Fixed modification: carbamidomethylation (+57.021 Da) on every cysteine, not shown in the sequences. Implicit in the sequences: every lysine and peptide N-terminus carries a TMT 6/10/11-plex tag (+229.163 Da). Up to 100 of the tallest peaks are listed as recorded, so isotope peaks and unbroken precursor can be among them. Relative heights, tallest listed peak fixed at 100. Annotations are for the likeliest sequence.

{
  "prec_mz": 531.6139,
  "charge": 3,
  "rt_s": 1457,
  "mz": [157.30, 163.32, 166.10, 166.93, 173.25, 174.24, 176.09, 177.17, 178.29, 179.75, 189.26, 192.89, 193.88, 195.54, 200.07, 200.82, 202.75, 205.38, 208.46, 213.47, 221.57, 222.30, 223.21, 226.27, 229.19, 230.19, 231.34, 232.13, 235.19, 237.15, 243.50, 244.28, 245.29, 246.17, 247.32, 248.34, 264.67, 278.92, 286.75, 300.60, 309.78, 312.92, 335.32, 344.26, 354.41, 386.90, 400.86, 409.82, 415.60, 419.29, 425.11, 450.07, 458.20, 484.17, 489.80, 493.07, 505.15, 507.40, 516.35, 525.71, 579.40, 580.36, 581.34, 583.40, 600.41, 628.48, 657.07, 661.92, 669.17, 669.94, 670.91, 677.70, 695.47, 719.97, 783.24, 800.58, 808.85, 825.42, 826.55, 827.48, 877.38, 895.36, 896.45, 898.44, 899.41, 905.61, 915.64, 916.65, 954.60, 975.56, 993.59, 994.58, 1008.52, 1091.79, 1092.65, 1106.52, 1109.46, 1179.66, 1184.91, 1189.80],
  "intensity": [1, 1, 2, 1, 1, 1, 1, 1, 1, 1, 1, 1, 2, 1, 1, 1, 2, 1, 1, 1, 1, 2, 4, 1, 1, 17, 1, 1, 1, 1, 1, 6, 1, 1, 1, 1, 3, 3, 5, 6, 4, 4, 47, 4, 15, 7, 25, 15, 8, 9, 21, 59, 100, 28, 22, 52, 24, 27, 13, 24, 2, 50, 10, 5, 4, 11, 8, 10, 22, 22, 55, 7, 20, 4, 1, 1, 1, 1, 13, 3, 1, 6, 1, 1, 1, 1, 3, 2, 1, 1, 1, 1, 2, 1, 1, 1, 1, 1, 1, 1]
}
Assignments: [(223.21, "y2"), (244.28, "b2 2+"), (335.32, "b4-H3PO4 2+"), (400.86, "b5-H3PO4 2+"), (425.11, "b7-H3PO4 3+"), (450.07, "b5 2+"), (505.15, "y7-H3PO4 2+"), (507.40, "b6 2+"), (525.71, "parent-H2O 3+"), (580.36, "y3"), (581.34, "y3 isotope"), (583.40, "b3-NH3"), (600.41, "b3"), (695.47, "y4"), (826.55, "y5"), (827.48, "y5 isotope"), (895.36, "y6-H3PO4"), (896.45, "y6-H3PO4 isotope"), (915.64, "b6-H3PO4"), (916.65, "b6-H3PO4 isotope")]
Rank 1: RTLS[+79.9663]MDKGF - 99%
PTMs: phosphorylation on S4
Monoisotopic mass: 1591.8199 Da
Error: -0.0 ppm
Bonds covered: 6 of 8
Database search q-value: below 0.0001
Protein match: ATP-dependent 6-phosphofructokinase, liver type (PFKL, P17858)
Position in protein: 772-780
Species: Homo sapiens
Neutral mass: 1591.820 Da
Order not fixed by the main ion series: R1-T2, G8-F9

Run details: The sample comes from Homo sapiens. Cleavage enzyme: trypsin. MS instrument: Orbitrap Fusion Lumos. Low-resolution MS/MS; allow 0.5 m/z on fragment masses.